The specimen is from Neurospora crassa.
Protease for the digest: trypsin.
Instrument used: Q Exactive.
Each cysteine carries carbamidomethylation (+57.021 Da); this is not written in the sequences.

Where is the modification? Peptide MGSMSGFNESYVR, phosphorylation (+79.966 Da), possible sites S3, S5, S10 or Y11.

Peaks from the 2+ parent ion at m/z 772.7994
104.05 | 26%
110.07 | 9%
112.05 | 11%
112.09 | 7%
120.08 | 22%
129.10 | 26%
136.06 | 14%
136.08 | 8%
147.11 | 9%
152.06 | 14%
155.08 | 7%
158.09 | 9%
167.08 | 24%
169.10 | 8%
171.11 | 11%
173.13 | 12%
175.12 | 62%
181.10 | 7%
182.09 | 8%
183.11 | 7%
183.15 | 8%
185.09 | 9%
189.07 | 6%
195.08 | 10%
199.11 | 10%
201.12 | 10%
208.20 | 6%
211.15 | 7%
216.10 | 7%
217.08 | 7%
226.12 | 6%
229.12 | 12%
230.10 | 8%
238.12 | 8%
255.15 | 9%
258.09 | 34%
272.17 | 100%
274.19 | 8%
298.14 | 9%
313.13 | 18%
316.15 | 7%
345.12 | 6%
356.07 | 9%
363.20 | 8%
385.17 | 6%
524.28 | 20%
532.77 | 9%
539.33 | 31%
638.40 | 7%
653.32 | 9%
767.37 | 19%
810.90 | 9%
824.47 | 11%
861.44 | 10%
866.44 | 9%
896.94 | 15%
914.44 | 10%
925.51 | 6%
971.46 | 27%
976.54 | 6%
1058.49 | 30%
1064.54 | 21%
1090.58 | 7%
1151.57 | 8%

The site that agrees with b3 at 356.07 and y9 at 1058.49 is S3 and not S5. S3, not S10, is consistent with y4 at 524.28, y8 at 971.46 and y9 at 1058.49. A fit to y4 at 524.28, y8 at 971.46 and y9 at 1058.49 is obtained with S3 and not with Y11. The modification sits at S3, so the peptide is MGS[+79.9663]MSGFNESYVR.

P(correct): 0.99
Fragment assignments:
175.12 → y1
274.19 → y2
524.28 → y4
653.32 → y5
767.37 → y6
914.44 → y7
971.46 → y8
1058.49 → y9
189.07 → b2
356.07 → b3
158.09 → y1-NH3
258.09 → b3-H3PO4
104.05 → imm. M
112.09 → imm. R-NH3
120.08 → imm. F
136.08 → imm. Y